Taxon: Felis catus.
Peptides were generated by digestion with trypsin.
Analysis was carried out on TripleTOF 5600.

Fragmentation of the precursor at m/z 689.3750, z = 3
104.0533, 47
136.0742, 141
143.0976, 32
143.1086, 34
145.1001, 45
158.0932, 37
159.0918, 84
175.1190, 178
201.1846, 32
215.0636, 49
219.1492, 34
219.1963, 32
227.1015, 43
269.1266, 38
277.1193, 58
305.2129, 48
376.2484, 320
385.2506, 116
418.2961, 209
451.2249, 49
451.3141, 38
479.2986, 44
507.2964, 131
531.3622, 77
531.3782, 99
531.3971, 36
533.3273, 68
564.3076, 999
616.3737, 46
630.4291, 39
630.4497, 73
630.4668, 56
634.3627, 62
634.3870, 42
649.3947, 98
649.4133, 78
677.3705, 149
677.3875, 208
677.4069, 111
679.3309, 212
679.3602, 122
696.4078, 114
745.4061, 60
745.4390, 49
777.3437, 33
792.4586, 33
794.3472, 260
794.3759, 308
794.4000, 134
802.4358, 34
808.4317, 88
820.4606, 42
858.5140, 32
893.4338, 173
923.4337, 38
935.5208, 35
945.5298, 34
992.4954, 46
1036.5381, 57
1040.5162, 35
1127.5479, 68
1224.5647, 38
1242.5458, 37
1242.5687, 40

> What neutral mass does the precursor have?
The m/z less the proton mass (1.00728), all multiplied by 3, is 2065.103 Da.

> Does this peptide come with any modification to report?
Yes (an iTRAQ 8-plex tag on the N-terminus).

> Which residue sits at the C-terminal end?
Arginine [R].

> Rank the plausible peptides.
{"[iTRAQ8plex]-LDTWPLPQDPVDPLR": 0.99}

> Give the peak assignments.
b1 (418.2961), y1 (175.1190), y7-NH3 (794.4000), y3 (385.2506), y6 (696.4078), imm. W (159.0918), b2 (533.3273), b3 (634.3627), y9 (1036.5381), intact tag (305.2129), b4 (820.4606), y1-NH3 (158.0932), b4-H2O (802.4358), a4 (792.4586)